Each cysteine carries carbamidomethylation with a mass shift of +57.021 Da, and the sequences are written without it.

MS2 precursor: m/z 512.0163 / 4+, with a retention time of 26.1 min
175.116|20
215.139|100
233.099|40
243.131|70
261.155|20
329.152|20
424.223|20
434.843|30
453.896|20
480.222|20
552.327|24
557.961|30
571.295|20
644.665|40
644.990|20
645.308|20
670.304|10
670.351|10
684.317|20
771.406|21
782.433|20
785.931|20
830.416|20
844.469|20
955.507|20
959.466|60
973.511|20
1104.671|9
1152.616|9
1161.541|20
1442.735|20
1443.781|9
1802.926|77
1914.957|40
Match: LEMTKEQLLEMFKYNK
Estimated confidence: near certain
Alternatives: none close
Modifications: none | Mass error: -0.6 ppm | Intensity explained: 59% | Bond coverage: 10 of 15 | Neutral mass: 2044.036 Da | Residues whose order the peaks leave open: E6-L8, M11-K13, N15-K16
Identified fragments:
ion	m/z
y2	261.16
y3	424.22
y6	830.42
y7	959.47
y11	1442.74
y12²⁺	785.93
y13³⁺	557.96
y14	1802.93
y15³⁺	644.67
b2	243.13
b8	973.51
y15-NH3	1914.96
b8-H2O	955.51
a2	215.14

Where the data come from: The sample: organism: Schwanniomyces etchellsii; strain: CECT 11406; material: yeast cells. For digestion, trypsin was used. For these measurements the instrument was TripleTOF 6600+.